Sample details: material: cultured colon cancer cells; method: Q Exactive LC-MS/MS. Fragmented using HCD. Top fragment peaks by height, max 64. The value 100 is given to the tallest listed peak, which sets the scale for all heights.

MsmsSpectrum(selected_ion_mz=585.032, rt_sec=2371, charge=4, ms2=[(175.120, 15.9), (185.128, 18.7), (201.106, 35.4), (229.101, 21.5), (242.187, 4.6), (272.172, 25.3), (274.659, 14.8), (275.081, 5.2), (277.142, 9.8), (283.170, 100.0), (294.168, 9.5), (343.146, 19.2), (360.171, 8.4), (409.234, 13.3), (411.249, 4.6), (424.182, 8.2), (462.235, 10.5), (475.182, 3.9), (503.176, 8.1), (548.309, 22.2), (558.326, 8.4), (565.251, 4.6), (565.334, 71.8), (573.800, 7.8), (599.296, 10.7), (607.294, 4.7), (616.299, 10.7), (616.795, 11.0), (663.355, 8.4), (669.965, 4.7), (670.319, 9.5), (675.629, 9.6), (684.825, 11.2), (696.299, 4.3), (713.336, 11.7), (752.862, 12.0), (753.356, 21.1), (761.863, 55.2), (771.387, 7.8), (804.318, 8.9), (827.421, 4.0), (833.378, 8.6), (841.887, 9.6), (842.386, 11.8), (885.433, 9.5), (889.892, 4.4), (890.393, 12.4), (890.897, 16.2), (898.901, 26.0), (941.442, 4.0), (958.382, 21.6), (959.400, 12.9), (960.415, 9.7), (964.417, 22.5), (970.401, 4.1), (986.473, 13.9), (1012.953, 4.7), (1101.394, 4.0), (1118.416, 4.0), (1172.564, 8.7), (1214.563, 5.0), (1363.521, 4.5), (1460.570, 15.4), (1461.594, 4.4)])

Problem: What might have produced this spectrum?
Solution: ALKPMNC(cam)PGHC(cam)LMFDHRPR 99%

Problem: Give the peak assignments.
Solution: 175.120 = y1, 272.172 = y2, 565.334 = y4, 283.170 = y4++, 827.421 = y6, 616.299 = y9++, 684.825 = y10++, 713.336 = y11++, 761.863 = y12++, 841.887 = y13++, 898.901 = y14++, 964.417 = y15++, 1012.953 = y16++, 675.629 = y16+++, 185.128 = b2, 411.249 = y3-NH3, 548.309 = y4-NH3, 274.659 = y4-NH3++, 941.442 = y7-NH3, 1214.563 = y9-NH3, 607.294 = y9-H2O++, 752.862 = y12-H2O++, 753.356 = y12-NH3++, 889.892 = y14-H2O++, 890.393 = y14-NH3++, 201.106 = int PM-CO, 229.101 = int PM, 242.187 = int LK, 275.081 = int NC(cam), 294.168 = int HR, 343.146 = int PMN, 503.176 = int PMNC(cam), 696.299 = int PGHC(cam)LM, 616.795 = y9++ M+1, 842.386 = y13++ M+1, 890.897 = y14-NH3++ M+1

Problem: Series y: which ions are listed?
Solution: y1, y2, y4, y6, y9, y10, y11, y12, y13, y14, y15 and y16.

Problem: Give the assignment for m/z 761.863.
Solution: The ion observed at m/z 761.863 is y12++. It represents the last 12 residues (PGHCLMFDHRPR), charge 2+.